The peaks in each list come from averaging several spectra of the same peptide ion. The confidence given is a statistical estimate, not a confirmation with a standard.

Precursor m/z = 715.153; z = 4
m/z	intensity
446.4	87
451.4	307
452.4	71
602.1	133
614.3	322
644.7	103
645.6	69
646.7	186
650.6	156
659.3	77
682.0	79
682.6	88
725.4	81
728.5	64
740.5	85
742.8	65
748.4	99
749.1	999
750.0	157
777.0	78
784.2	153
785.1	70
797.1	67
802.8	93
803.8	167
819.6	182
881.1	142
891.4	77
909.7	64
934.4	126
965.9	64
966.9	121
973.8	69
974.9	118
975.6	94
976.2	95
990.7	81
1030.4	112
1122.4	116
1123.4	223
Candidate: (itraq8)-ALAVSYPTLAAAPHMFINAYK(itraq8)
Confidence: fairly high
Matched intensity: 37%; Cleavages seen: 9 of 20; Order not fixed by the main ion series: A1-V4, S5-Y6, P7-L9, A12-F16, N18-A19
Marked peaks: 451.4 (y1); 452.4 (y1 isotope); 614.3 (y2); 646.7 (b10(2+)); 650.6 (y15(3+)); 659.3 (b4); 682.0 (b11(2+)); 728.5 (b5-H2O); 748.4 (y10(2+)); 784.2 (y11(2+)); 819.6 (y12(2+)); 909.7 (b6); 973.8 (b16(2+)); 974.9 (y15(2+)); 1030.4 (b17(2+))

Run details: Species of origin: Arabidopsis thaliana. The experiment used CID for fragmentation. MS2 resolution: low (0.5 m/z tolerance).